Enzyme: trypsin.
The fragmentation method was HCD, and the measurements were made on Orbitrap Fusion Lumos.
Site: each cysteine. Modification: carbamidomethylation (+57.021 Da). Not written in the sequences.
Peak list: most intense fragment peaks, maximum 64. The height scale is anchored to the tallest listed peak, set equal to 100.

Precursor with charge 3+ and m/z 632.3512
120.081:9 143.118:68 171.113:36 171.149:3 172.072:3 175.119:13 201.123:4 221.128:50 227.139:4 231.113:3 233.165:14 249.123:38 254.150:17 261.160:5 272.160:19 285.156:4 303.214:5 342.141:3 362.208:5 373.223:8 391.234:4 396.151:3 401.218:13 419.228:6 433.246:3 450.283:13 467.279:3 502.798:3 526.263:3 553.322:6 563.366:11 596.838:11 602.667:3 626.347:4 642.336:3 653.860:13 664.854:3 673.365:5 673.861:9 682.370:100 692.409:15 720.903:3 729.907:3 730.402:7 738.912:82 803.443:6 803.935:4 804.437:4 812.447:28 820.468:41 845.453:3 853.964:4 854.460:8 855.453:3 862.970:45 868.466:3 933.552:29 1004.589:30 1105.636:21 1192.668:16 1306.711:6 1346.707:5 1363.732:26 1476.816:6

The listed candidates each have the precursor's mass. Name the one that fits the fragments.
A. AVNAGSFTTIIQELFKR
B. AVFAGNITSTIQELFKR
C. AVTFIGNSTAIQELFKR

C; AVTFIGNSTAIQELFKR. Matches (b and y ions) = 11 for A, 11 for B and 25 for C.

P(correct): 0.99
Assignments: 682.370: y12^2+, 738.912: y13^2+, 143.118: a2, 221.128: int. TF-CO, 862.970: y15^2+, 820.468: y6, 249.123: int. TF, 171.113: b2, 1004.589: y8, 933.552: y7, 812.447: y14^2+, 1363.732: y12, 1105.636: y9, 272.160: b3, 254.150: b3-H2O, 1192.668: y10, 692.409: y5, 233.165: int. FI-CO, 653.860: y11^2+, 401.218: b4-H2O, 450.283: y3, 175.119: y1, 563.366: y4, 596.838: y10^2+, 673.861: y12-NH3^2+, 120.081: imm F, 854.460: y15-NH3^2+, 730.402: y13-NH3^2+, 419.228: b4, 803.443: y6-NH3, 553.322: y9^2+, 1476.816: y13, 1306.711: y11, 303.214: y2, 673.365: y12-H2O^2+, 362.208: int. TFI, 261.160: int. FI, 1346.707: y12-NH3, 626.347: precursor-H2O^3+, 804.437: y14-NH3^2+ 13C, 853.964: y15-H2O^2+, 391.234: a4, 285.156: int. IGN, 803.935: y14-NH3^2+, 201.123: int. VT, 467.279: y7^2+, 172.072: int. GN, 502.798: y8^2+, 231.113: int. TF-H2O, 729.907: y13-H2O^2+